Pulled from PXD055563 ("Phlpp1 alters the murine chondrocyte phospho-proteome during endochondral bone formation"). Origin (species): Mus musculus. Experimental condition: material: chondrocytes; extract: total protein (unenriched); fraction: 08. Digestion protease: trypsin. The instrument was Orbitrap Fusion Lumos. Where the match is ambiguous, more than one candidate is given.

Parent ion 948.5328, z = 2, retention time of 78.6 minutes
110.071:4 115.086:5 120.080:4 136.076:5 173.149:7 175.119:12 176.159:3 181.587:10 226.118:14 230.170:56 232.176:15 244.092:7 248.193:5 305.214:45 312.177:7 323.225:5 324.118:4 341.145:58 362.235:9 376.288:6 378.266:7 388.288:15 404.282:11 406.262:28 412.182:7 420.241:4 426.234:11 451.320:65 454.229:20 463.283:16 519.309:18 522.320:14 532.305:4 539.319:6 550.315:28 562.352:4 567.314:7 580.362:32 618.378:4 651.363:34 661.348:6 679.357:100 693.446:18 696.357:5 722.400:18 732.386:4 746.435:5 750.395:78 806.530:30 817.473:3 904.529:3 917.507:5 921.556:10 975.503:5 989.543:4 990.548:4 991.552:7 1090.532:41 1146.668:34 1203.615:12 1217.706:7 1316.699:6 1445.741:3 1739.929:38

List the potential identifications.
[TMTpro]-TGSEAPQDLLEK[TMTpro]
Confidence in the match: 99%
Alternatives: none

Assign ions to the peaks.
int PQ at 226.118, int QD at 244.092, cleaved tag at 305.214, int PQD at 341.145, a1 at 378.266, b1 at 406.262, int APQD at 412.182, y1 at 451.320, int PQDL at 454.229, b2 at 463.283, a3 at 522.320, b3-H2O at 532.305, b3 at 550.315, y2-H2O at 562.352, int PQDLL at 567.314, y2 at 580.362, a4 at 651.363, b4-H2O at 661.348, b4 at 679.357, y3 at 693.446, int PQDLLE at 696.357, a5 at 722.400, b5-H2O at 732.386, b5 at 750.395, y4 at 806.530, y5-NH3 at 904.529, y5 at 921.556, b7 at 975.503, b8 at 1090.532, y7 at 1146.668, b9 at 1203.615, y8 at 1217.706, b10 at 1316.699, b11 at 1445.741

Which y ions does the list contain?
y1, y2, y3, y4, y5, y7 and y8.